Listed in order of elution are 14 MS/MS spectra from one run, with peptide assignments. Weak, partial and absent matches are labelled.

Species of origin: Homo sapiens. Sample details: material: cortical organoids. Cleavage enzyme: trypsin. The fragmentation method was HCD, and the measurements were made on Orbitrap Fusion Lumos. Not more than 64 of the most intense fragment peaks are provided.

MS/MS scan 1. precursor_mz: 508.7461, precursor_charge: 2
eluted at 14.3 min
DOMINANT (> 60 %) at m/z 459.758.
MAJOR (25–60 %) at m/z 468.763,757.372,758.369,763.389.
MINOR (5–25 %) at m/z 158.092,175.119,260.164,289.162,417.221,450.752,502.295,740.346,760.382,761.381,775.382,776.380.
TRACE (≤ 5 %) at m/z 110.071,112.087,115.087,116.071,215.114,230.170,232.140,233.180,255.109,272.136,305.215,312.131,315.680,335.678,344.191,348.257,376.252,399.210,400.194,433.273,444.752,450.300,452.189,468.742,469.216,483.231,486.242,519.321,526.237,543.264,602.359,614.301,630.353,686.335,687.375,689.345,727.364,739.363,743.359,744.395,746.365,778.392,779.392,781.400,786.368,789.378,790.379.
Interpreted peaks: y1 +R 175.119 | y2 +G 232.140 | y3 +G 289.162 | y4 +Q 417.221 | b1 +[TMTpro]-A 376.252 | b2 +G 433.273 | y1-NH3 158.092 | y2-NH3 215.114 | y3-NH3 272.136 | y4-H2O 399.210 | y4-NH3 400.194 | y5-H3PO4 486.242 | y6-H3PO4 543.264 | b3-H3PO4 502.295 | b4-H3PO4 630.353 | b5-H3PO4 687.375 | b6-H3PO4 744.395 | a1 348.257 | parent-H3PO4^2 459.758 | immonium R-NH3 112.087 | intact tag 305.215
ID: [TMTpro]-AGS[Phospho]QGGR
Est. probability: 0.99
Other candidates: none
Mass error: +0.4 ppm
Intensity explained: 39%
Backbone bonds with an ion: 6 of 6
Protein's organism: Homo sapiens

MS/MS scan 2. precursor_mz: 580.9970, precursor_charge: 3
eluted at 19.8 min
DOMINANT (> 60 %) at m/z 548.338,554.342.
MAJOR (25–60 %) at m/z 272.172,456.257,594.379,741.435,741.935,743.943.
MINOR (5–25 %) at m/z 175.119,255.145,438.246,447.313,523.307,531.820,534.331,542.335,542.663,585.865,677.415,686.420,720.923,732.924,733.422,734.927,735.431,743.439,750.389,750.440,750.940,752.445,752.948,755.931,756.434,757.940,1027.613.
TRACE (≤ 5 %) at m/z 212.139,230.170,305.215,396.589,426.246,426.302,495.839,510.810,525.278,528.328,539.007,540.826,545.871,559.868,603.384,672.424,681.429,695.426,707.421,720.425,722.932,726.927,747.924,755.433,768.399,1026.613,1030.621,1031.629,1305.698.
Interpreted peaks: y1 +R 175.119 | y2 +P 272.172 | y4 +PS 456.257 | b2^2 +[TMTpro]-K[TMTpro]R 447.313 | b3^2 +P 495.839 | b4^2 +Q 559.868 | y2-NH3 255.145 | y4-H2O 438.246 | y5-H3PO4 525.278 | y7-H3PO4 750.389 | b5-H3PO4^2 594.379 | b7-H3PO4^2 686.420 | parent-H3PO4^3 548.338 | intact tag 305.215
ID: [TMTpro]-K[TMTpro]RPQS[Phospho]PSPR
Est. probability: 0.98
Other candidates: none
Mass error: -0.1 ppm
Intensity explained: 37%
Backbone bonds with an ion: 6 of 8
Protein's organism: Homo sapiens

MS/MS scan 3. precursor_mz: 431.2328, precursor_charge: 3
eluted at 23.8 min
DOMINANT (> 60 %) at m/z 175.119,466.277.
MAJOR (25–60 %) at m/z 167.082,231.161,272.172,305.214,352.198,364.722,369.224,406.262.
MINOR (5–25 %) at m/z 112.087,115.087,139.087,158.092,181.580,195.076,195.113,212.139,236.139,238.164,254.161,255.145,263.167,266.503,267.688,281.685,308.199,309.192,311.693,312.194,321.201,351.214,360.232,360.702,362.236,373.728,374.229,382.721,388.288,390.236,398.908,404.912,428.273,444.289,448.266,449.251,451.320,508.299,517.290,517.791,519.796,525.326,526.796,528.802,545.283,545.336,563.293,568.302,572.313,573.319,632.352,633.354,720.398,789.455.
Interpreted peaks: y1 +R 175.119 | y2 +P 272.172 | y3 +P 369.224 | y4 +P 466.277 | b1^2 +[TMTpro]-R 231.161 | b2^2 +T 281.685 | y1-NH3 158.092 | y2-H2O 254.161 | y2-NH3 255.145 | y3-H2O 351.214 | y3-NH3 352.198 | y4-H2O 448.266 | y4-NH3 449.251 | y6-H3PO4 632.352 | b2-NH3 545.336 | b4-H3PO4^2 364.722 | immonium R-NH3 112.087 | intact tag 305.214
ID: [TMTpro]-RTPS[Phospho]PPPR
Est. probability: 0.90
Other candidates: none
Mass error: -0.4 ppm
Intensity explained: 44%
Backbone bonds with an ion: 6 of 7

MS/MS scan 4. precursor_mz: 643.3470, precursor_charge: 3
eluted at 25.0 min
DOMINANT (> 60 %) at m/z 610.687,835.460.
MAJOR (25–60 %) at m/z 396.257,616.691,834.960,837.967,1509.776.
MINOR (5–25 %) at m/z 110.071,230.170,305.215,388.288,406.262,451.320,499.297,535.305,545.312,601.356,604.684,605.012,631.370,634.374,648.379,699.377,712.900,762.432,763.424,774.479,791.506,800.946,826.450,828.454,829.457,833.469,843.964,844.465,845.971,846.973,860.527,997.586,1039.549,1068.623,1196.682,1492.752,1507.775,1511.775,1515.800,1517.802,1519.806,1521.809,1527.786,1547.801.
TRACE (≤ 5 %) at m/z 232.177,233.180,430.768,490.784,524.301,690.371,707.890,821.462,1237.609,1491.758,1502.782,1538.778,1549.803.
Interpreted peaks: y1 +K[TMTpro] 451.320 | y4 +PSR 791.506 | y4^2 396.257 | b1 +[TMTpro]-T 406.262 | b2 +E 535.305 | b3 +V 634.374 | b4 +Q 762.432 | b5 +A 833.469 | y4-NH3 774.479 | y5-H3PO4 860.527 | y5-H3PO4^2 430.768 | y6-H3PO4 997.586 | y6-H3PO4^2 499.297 | y7-H3PO4 1068.623 | y8-H3PO4 1196.682 | y9-H3PO4^2 648.379 | y10-H3PO4^2 712.900 | b7-H3PO4 1039.549 | b10-H3PO4^2 690.371 | parent-H3PO4^3 610.687 | immonium H 110.071 | intact tag 305.215
ID: [TMTpro]-TEVQAHS[Phospho]PSRK[TMTpro]
Est. probability: 0.99
Other candidates: none
Mass error: +0.9 ppm
Intensity explained: 37%
Backbone bonds with an ion: 7 of 10
Protein's organism: Homo sapiens

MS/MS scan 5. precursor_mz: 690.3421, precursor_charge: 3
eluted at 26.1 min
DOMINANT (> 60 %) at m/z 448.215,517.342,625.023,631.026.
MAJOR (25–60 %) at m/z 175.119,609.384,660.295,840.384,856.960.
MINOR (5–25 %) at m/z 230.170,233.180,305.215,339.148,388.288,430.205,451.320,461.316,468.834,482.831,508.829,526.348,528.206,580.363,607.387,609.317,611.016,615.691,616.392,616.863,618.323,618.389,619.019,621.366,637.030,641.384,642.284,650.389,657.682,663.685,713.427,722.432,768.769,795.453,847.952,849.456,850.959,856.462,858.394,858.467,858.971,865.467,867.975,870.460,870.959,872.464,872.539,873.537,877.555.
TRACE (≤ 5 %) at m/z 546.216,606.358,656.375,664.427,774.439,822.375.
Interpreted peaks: y1 +R 175.119 | y4 +GSE 448.215 | y6 +PD 660.295 | b1 +[TMTpro]-R 461.316 | b3^2 +AK[TMTpro] 482.831 | y4-H2O 430.205 | y5-NH3 546.216 | y6-H2O 642.284 | y8-H3PO4 840.384 | b4-H3PO4^2 517.342 | b6-H3PO4^2 656.375 | parent-H3PO4^3 657.682 | intact tag 305.215
ID: [TMTpro]-RAK[TMTpro]S[Phospho]PT[Phospho]PDGSER
Est. probability: 0.99
Other candidates: none
Mass error: +2.1 ppm
Intensity explained: 32%
Backbone bonds with an ion: 5 of 11
Protein's organism: Homo sapiens

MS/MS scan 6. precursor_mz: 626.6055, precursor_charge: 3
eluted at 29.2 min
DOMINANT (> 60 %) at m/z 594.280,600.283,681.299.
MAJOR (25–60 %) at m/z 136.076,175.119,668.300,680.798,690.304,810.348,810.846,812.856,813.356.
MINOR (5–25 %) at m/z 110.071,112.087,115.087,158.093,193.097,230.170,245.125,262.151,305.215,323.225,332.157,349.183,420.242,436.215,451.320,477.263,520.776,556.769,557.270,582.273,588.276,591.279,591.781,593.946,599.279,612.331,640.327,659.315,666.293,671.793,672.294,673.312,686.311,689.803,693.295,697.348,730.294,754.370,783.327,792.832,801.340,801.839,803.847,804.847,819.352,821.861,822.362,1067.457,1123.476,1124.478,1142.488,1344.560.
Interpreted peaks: y1 +R 175.119 | y2 +S 262.151 | y3 +S 349.183 | y4 +S 436.215 | y5 +Y 599.279 | b1 +[TMTpro]-D 420.242 | b2 +G 477.263 | b3 +Y 640.327 | b4 +G 697.348 | b5 +G 754.370 | b8^2 +SRD 556.769 | y1-NH3 158.093 | y2-NH3 245.125 | y3-NH3 332.157 | y6-H3PO4 668.300 | y7-H3PO4 783.327 | y13-H3PO4^2 680.798 | b9-H3PO4^2 591.279 | a3 612.331 | parent-H3PO4^3 593.946 | immonium R-NH3 112.087 | immonium Y 136.076 | intact tag 305.215
ID: [TMTpro]-DGYGGSRDS[Phospho]YSSSR
Est. probability: 0.65
Other candidates: [TMTpro]-DGYGGS[Phospho]RDSYSSSR, probability 0.30
The fragments leave the site open.

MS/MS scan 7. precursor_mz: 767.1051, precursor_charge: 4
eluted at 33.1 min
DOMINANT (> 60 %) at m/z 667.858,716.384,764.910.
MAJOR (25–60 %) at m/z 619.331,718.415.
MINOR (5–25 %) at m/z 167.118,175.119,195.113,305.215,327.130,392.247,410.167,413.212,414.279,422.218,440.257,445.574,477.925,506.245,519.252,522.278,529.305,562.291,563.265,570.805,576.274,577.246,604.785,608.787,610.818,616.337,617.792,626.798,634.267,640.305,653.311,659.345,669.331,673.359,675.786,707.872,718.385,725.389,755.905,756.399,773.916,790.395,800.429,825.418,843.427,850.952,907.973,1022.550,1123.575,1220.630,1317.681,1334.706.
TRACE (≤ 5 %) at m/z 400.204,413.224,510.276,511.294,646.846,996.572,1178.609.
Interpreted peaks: y1 +R 175.119 | b1 +[TMTpro]-S 392.247 | b2 +H 529.305 | b3 +S 616.337 | b4 +G 673.359 | b8^2 577.246 | b9^2 +N 634.267 | y7-H3PO4 790.395 | y9-H3PO4^2 522.278 | y10-H3PO4^2 570.805 | y11-H3PO4^2 619.331 | y12-H3PO4 1334.706 | y12-H3PO4^2 667.858 | y13-H3PO4^2 716.384 | y14-H3PO4^2 764.910 | y15-H3PO4^2 800.429 | y16-H3PO4^2 850.952 | y17-H3PO4^2 907.973 | b2-H2O 511.294 | b5-H2O 756.399 | b6-H3PO4 843.427 | b6-H3PO4^2 422.218 | b10-H2O^2 675.786 | int. PP-CO 167.118 | int. PP 195.113 | int. PDN 327.130 | intact tag 305.215
ID: [TMTpro]-SHSGTS[Phospho]PDNTAPPPPPPRPQPS[Phospho]HSR
Est. probability: 0.50
Other candidates: [TMTpro]-SHSGTS[Phospho]PDNTAPPPPPPRPQPSHS[Phospho]R, probability 0.35; [TMTpro]-SHSGT[Phospho]SPDNTAPPPPPPRPQPS[Phospho]HSR, probability 0.10; [TMTpro]-SHSGT[Phospho]SPDNTAPPPPPPRPQPSHS[Phospho]R, probability 0.05
The fragments leave the site open.
Protein's organism: Homo sapiens

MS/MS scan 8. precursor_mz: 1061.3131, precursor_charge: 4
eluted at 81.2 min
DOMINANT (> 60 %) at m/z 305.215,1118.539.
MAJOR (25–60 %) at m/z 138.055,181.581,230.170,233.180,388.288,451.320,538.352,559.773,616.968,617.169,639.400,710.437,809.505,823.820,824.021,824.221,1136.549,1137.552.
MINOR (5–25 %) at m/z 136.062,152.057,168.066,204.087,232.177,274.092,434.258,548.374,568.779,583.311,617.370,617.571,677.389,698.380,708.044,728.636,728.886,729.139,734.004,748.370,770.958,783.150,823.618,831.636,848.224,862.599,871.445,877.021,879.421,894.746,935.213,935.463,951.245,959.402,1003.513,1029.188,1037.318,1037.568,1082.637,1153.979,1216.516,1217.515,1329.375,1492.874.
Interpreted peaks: y1 +K[TMTpro] 451.320 | y2 +S 538.352 | y3 +T 639.400 | y4 +A 710.437 | y5 +V 809.505 | y8 +SSV 1082.637 | b1 +[TMTpro]-E 434.258 | b3 +SR 677.389 | b7 1216.516 | b6-H3PO4 1003.513 | b7-H3PO4 1118.539 | b7-H3PO4^2 559.773 | intact tag 305.215 | b7 iso1 1217.515
ID: [TMTpro]-ESRQES[Phospho]DPEDDDVK[TMTpro]K[TMTpro]PALQSSVVATSK[TMTpro]
Est. probability: 0.70
Other candidates: [TMTpro]-ES[Phospho]RQESDPEDDDVK[TMTpro]K[TMTpro]PALQSSVVATSK[TMTpro], probability 0.05; [TMTpro]-ESRQESDPEDDDVK[TMTpro]K[TMTpro]PALQS[Phospho]SVVATSK[TMTpro], probability 0.05; [TMTpro]-ESRQESDPEDDDVK[TMTpro]K[TMTpro]PALQSS[Phospho]VVATSK[TMTpro], probability 0.05
The fragments leave the site open.
Protein's organism: Homo sapiens

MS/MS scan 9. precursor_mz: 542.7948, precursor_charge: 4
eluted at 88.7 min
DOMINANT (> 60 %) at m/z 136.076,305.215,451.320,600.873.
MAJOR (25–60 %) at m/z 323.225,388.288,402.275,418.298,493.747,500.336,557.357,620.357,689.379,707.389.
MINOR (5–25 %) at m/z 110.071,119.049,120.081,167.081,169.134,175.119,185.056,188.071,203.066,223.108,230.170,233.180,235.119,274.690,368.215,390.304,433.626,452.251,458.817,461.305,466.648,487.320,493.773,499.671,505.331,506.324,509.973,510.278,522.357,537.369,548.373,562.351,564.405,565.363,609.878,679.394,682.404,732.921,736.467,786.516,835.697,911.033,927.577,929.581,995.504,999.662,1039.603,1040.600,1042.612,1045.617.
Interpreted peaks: y1 +K[TMTpro] 451.320 | y4^2 +PVR 402.275 | y5^2 +L 458.817 | b1 +[TMTpro]-L 418.298 | b2 +S 505.331 | b3 +D 620.357 | b4 +S 707.389 | y4-NH3 786.516 | y6-H3PO4 999.662 | y6-H3PO4^2 500.336 | y7-H3PO4^2 557.357 | y8-H3PO4^2 600.873 | y9-H3PO4^2 682.404 | b2-H2O 487.320 | b4-H2O 689.379 | a1 390.304 | a4 679.394 | int. SD-H2O 185.056 | int. SD 203.066 | immonium Y 136.076 | intact tag 305.215
ID: [TMTpro]-LSDSYSNT[Phospho]LPVRK[TMTpro]
Est. probability: 0.99
Other candidates: none
Mass error: -1.6 ppm
Intensity explained: 58%
Backbone bonds with an ion: 7 of 12
Protein's organism: Homo sapiens

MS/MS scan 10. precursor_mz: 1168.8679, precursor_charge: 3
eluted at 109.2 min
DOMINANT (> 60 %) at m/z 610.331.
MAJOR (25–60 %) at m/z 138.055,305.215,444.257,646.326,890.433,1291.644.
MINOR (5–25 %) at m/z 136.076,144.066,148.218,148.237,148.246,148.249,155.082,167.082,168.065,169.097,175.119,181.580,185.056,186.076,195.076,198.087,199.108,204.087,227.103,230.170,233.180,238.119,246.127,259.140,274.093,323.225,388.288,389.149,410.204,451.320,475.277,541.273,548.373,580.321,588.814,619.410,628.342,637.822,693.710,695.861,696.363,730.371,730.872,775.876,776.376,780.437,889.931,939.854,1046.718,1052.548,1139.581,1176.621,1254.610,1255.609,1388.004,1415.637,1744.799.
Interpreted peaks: y1 +R 175.119 | y4 +PAT 444.257 | b8 1176.621 | b8^2 588.814 | b9 +D 1291.644 | b9^2 646.326 | b10^2 +V 695.861 | b11^2 +C[Carbamidomethyl] 775.876 | b13^2 +ID 889.931 | y2-NH3 259.140 | y6-H3PO4 610.331 | y8-H3PO4 780.437 | y11-H3PO4 1052.548 | y12-H3PO4 1139.581 | y13-H3PO4 1254.610 | int. C[Carbamidomethyl]ID 389.149 | intact tag 305.215 | b10^2 iso1 696.363 | b11^2 iso1 776.376 | y13-H3PO4 iso1 1255.609
ID: [TMTpro]-GREETVAEDVC[Carbamidomethyl]IDLTC[Carbamidomethyl]DSGSQAVPS[Phospho]PATR
Est. probability: 0.90
Other candidates: none
Mass error: -1.5 ppm
Intensity explained: 47%
Backbone bonds with an ion: 7 of 28
Protein's organism: Homo sapiens

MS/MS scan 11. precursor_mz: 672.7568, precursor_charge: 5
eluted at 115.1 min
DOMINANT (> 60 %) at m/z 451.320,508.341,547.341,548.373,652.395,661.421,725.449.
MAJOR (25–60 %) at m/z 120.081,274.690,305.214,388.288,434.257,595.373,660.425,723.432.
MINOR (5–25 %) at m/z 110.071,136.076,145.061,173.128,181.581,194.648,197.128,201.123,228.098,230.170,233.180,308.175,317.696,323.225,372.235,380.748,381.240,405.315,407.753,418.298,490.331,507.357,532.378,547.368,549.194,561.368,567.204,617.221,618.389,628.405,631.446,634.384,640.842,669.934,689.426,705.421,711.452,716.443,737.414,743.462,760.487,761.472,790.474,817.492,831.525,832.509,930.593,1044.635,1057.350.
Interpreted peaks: y1 +K[TMTpro] 451.320 | y2 +G 508.341 | y3 +S 595.373 | y4 +G 652.395 | y5 +A 723.432 | b1 +[TMTpro]-E 434.257 | b2 +I 547.341 | b3 +L 660.425 | b4 +T 761.472 | b5 +A 832.509 | b7^2 +GK[TMTpro] 661.421 | b8^2 +Q 725.449 | b10^2 +PS 817.492 | y2-H2O 490.331 | y4-H2O 634.384 | y4-H2O^2 317.696 | y5-H2O 705.421 | b4-H2O 743.462 | b8-H2O^2 716.443 | int. GS 145.061 | int. K[TMTpro]Q 561.368 | int. GK[TMTpro]Q 618.389 | int. AGK[TMTpro]Q 689.426 | immonium F 120.081 | intact tag 305.214
ID: [TMTpro]-EILTAGK[TMTpro]QPSSDSEFSAS[Phospho]LAGSGK[TMTpro]
Est. probability: 0.25
Other candidates: [TMTpro]-EILTAGK[TMTpro]QPSSDS[Phospho]EFSASLAGSGK[TMTpro], probability 0.25; [TMTpro]-EILTAGK[TMTpro]QPSSDSEFS[Phospho]ASLAGSGK[TMTpro], probability 0.20; [TMTpro]-EILTAGK[TMTpro]QPSS[Phospho]DSEFSASLAGSGK[TMTpro], probability 0.20
The fragments leave the site open.
Protein's organism: Homo sapiens

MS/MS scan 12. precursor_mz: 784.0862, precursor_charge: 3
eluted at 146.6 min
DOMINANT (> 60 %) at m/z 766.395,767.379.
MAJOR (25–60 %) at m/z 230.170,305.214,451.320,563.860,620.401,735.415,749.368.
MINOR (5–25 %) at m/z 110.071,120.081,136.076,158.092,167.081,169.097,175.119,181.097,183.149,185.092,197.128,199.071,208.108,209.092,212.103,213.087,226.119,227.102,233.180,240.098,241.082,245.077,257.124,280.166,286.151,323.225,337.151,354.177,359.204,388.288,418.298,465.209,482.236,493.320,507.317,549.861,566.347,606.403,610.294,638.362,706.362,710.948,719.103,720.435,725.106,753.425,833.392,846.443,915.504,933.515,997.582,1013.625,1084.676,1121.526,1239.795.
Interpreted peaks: y1 +R 175.119 | y3 +PS 359.204 | y7 833.392 | b3 +[TMTpro]-K[TMTpro]FE 1013.625 | b3^2 507.317 | b4^2 +L 563.860 | b5 +L 1239.795 | b5^2 620.401 | y1-NH3 158.092 | y6-H3PO4 638.362 | y7-H3PO4 735.415 | immonium F 120.081 | intact tag 305.214
ID: [TMTpro]-K[TMTpro]FELLPT[Phospho]PPLS[Phospho]PSR
Est. probability: 0.98
Other candidates: none
Mass error: -1.2 ppm
Intensity explained: 28%
Backbone bonds with an ion: 6 of 13

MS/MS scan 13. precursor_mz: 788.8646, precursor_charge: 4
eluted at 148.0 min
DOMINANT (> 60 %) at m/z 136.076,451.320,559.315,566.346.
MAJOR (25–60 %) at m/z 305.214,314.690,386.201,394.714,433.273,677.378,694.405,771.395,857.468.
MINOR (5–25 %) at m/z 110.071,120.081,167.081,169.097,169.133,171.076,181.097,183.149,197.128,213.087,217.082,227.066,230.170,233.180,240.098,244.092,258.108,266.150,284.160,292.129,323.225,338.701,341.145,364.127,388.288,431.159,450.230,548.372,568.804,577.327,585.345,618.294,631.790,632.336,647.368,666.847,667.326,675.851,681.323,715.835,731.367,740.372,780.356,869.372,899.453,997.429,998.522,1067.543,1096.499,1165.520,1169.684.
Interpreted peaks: y1 +K[TMTpro] 451.320 | y2 +D 566.346 | y3 +Q 694.405 | y4 +Y 857.468 | b1 +[TMTpro]-Q 433.273 | b5 869.372 | b6 +Q 997.429 | b7 +V 1096.499 | y3-NH3 677.378 | y3-H2O^2 338.701 | b3-H3PO4 559.315 | b5-H3PO4 771.395 | b6-H3PO4 899.453 | b7-H3PO4 998.522 | b8-H3PO4 1165.520 | int. PV-CO 169.133 | int. PV 197.128 | int. PD 213.087 | int. SE 217.082 | int. DQ 244.092 | int. PVS-H2O 266.150 | int. PVS 284.160 | int. YQ 292.129 | int. PDQ 341.145 | int. VS[Phospho]P 364.127 | immonium Y 136.076 | intact tag 305.214
ID: [TMTpro]-QGS[Phospho]PDQVS[Phospho]PVSEMTSTSLYQDK[TMTpro]
Est. probability: 0.90
Other candidates: none
Mass error: -0.8 ppm
Intensity explained: 62%
Backbone bonds with an ion: 8 of 21
Protein's organism: Homo sapiens

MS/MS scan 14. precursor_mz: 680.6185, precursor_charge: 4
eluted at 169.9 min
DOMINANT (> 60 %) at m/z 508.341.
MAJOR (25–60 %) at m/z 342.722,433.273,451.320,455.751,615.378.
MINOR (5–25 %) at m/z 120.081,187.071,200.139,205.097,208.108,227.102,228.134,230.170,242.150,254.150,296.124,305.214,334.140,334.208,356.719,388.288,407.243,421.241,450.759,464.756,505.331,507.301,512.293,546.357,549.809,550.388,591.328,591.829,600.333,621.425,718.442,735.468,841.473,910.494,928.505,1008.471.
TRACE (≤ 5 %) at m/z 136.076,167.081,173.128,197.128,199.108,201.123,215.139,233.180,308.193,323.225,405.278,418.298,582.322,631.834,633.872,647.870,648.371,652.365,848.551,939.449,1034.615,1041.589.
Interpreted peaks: y1 +K[TMTpro] 451.320 | y2 +G 508.341 | y3 +L 621.425 | y4 +N 735.468 | y5 +L 848.551 | y7 +GE 1034.615 | b1 +[TMTpro]-Q 433.273 | b2 +L 546.357 | b5 +S[Phospho]PE 939.449 | y4-NH3 718.442 | b3-H3PO4 615.378 | b5-H3PO4 841.473 | b6-H3PO4 928.505 | b6-H2O 1008.471 | b7-H3PO4 1041.589 | a1 405.278 | int. SL-CO 173.128 | int. GE 187.071 | int. TL-H2O 197.128 | int. PE-CO 199.108 | int. LN-CO 200.139 | int. SL 201.123 | int. FG 205.097 | int. TL 215.139 | int. PE 227.102 | int. LN 228.134 | int. LQ 242.150 | int. FGE 334.140 | immonium F 120.081 | intact tag 305.214
ID: [TMTpro]-QLS[Phospho]PESLGTLQFGELNLGK[TMTpro]
Est. probability: 0.99
Other candidates: none
Mass error: -1.5 ppm
Intensity explained: 55%
Backbone bonds with an ion: 9 of 18
Protein's organism: Homo sapiens